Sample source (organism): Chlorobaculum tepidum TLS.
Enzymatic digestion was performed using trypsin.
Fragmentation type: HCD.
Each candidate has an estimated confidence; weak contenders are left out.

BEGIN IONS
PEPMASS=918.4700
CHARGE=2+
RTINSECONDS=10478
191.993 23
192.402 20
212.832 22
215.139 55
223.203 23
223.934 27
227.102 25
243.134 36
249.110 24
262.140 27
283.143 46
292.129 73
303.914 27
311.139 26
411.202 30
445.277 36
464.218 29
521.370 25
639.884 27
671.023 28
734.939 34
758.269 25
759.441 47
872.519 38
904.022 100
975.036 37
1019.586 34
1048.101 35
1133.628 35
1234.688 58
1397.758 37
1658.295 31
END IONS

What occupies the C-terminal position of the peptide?
K, that is, lysine.

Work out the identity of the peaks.
445.277 y4 | 759.441 y7 | 872.519 y8 | 1019.586 y9 | 1133.628 y10 | 1234.688 y11 | 1397.758 y12 | 292.129 b3

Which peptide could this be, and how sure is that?
1. AGYFYTNFLNSIGQIK (confidence 0.99)

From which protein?
NmrA-like domain-containing protein (CT1084, Q8KDG6), residues 144 to 159.